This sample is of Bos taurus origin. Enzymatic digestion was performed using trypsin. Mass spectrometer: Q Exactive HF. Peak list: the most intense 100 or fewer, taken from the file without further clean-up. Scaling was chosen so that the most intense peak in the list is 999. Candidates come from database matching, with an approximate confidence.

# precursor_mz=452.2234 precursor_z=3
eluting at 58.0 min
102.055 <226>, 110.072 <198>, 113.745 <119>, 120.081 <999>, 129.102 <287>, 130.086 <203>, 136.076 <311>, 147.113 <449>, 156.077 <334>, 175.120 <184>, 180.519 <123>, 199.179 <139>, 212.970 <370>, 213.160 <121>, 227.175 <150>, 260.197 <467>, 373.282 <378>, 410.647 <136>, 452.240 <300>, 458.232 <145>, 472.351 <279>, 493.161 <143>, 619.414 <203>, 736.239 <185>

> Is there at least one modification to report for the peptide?
Yes, this peptide carries oxidation on M3.

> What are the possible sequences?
{"TDM[Oxidation]ENEFVIIK": 0.99}

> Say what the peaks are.
imm. E at 102.055; imm. F at 120.081; y_1-H2O at 129.102; y_1-NH3 at 130.086; y_1 at 147.113; int. II-CO at 199.179; int. VI at 213.160; int. II at 227.175; y_2 at 260.197; y_3 at 373.282; y_4 at 472.351; b_4 at 493.161; y_5 at 619.414; b_6 at 736.239